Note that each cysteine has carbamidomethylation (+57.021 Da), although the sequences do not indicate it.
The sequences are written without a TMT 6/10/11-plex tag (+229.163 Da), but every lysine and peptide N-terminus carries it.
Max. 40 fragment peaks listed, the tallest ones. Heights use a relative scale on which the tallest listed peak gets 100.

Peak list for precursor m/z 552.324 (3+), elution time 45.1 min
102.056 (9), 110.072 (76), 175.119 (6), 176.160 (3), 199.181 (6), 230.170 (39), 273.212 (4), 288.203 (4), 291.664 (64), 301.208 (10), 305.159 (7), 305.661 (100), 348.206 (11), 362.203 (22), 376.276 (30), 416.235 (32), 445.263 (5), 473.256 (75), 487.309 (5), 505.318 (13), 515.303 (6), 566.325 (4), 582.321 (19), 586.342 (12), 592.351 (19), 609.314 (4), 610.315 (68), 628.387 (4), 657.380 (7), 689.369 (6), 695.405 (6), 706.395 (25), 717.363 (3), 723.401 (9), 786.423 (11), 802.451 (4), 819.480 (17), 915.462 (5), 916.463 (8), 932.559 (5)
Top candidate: AN(deam)GHLLLNSEK
How sure: very high, 99%
Formula: C67[13C]8H125N17[15N]2O22; Calculated monoisotopic mass: 1653.9456 Da; Organism: Mus musculus; Measured neutral mass: 1653.950 Da
Marked peaks:
- y1+, 376.276
- y2+, 505.318
- y3+, 592.351
- y4+, 706.395
- y5+, 819.480
- y6+, 932.559
- b1+, 301.208
- b2+, 416.235
- b3+, 473.256
- b4+, 610.315
- b4++, 305.661
- b5+, 723.401
- b5++, 362.203
- y2-H2O+, 487.309
- y4-NH3+, 689.369
- y5-NH3+, 802.451
- a1+, 273.212
- a3+, 445.263
- a4+, 582.321
- a5+, 695.405
- imm. E, 102.056
- imm. H, 110.072
- tag ion, 230.170

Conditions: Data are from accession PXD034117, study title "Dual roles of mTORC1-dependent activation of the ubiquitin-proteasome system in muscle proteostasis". The origin of the sample is Mus musculus. Sample details: material: skeletal muscle. Cleaved with trypsin. Which instrument? Q Exactive HF.